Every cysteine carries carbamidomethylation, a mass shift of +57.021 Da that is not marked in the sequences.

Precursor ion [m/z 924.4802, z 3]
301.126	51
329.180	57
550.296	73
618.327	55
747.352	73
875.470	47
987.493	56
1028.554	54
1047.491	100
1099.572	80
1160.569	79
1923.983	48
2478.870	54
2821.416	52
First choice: NVRPDYLK(ac)AIWNVINWENVTER
Conf.: probable, 90%
Other candidates: n/a
Molecular formula: C126H191N35O36
Precursor mass error: -0.1 ppm
Bonds covered: 6 of 21
Species: Homo sapiens
Order taken from the database: N1-K8, I10-V13, N15-W16, N18-R22
Identified fragments:
301.126	51 none
329.180	57 none
550.296	73 b9^2+
618.327	55 y5
747.352	73 y6
875.470	47 none
987.493	56 none
1028.554	54 b8
1047.491	100 y8
1099.572	80 b9
1160.569	79 y9
1923.983	48 none
2478.870	54 none
2821.416	52 none

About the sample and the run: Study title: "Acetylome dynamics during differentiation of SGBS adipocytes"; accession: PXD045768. Sample species: Homo sapiens. Experimental condition: strain: SGBS; material: differentiating adipocytes (cells); treatment: adipogenic differentiation; extract: acetyl-lysine immunoaffinity enriched peptides. Peptides were generated by digestion with trypsin. Data were collected on Q Exactive HF.